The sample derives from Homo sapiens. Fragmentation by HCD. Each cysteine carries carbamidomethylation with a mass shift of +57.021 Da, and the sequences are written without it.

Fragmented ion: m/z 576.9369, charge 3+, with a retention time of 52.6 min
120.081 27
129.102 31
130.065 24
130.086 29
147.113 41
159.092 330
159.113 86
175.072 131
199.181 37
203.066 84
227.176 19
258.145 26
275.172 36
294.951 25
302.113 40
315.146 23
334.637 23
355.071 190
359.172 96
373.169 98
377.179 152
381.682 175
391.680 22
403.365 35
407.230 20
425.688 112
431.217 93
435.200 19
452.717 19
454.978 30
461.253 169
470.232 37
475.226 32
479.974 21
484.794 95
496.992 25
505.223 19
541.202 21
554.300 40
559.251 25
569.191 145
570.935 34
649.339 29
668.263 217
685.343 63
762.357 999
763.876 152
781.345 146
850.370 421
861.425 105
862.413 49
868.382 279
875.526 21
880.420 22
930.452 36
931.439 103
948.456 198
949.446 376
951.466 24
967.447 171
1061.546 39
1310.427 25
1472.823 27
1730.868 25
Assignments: 147.11 is y1, 275.17 is y2, 461.25 is y3, 762.36 is y5, 381.68 is y5 2+, 861.43 is y6, 431.22 is y6 2+, 948.46 is y7, 1061.55 is y8, 649.34 is y10 2+, 763.88 is y12 2+, 203.07 is b2, 569.19 is b5, 668.26 is b6, 334.64 is b6 2+, 781.35 is b7, 868.38 is b8, 967.45 is b9, 129.10 is y1-H2O, 130.09 is y1-NH3, 258.15 is y2-NH3, 559.25 is y4-NH3, 373.17 is y5-NH3 2+, 930.45 is y7-H2O, 931.44 is y7-NH3, 850.37 is b8-H2O, 425.69 is b8-H2O 2+, 949.45 is b9-H2O, 475.23 is b9-H2O 2+, 175.07 is a2, 541.20 is a5, 570.94 is precursor-H2O 3+, 302.11 is WD internal, 315.15 is WQ internal, 159.09 is immonium W
Putative IDs:
* DSNDHVLSVWDWQK: very strong
Elemental formula: C77H109N21O25 | Monoisotopic mass: 1727.7903 Da | Precursor error: -0.9 ppm | Backbone bonds with an ion: 10 of 13 | Observed mass: 1727.789 Da | Order taken from the database: D1-S2, N3-D4, W10-D11